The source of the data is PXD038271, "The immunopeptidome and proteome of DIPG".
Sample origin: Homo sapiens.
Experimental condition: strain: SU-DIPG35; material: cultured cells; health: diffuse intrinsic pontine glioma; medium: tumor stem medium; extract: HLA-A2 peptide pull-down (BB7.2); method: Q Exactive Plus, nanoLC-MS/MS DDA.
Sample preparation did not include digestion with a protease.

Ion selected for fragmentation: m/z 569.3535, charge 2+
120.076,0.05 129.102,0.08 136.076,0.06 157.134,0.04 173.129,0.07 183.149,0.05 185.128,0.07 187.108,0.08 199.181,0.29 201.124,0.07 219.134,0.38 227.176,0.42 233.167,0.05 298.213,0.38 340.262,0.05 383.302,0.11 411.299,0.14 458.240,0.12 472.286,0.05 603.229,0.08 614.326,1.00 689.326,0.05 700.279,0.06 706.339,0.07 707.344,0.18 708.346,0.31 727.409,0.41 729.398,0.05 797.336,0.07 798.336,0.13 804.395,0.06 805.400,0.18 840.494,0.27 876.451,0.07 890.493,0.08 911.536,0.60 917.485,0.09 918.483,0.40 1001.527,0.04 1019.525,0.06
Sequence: LLAILPEAARA
Est. probability: 0.90
Modifications: none; Molecular formula: C52H92N14O14; Mass error: +0.6 ppm; Cleavages seen: 4 of 10; From protein: SCAN domain-containing protein 1 (SCAND1, P57086); Stretches of unproven order: P6-A11
Peaks accounted for: 614.326 y6 | 911.536 y9 | 227.176 b2 | 727.409 y7 | 298.213 b3 | 199.181 a2 | 840.494 y8 | 411.299 b4 | 383.302 a4 | 185.128 internal LA | 157.134 internal LA-CO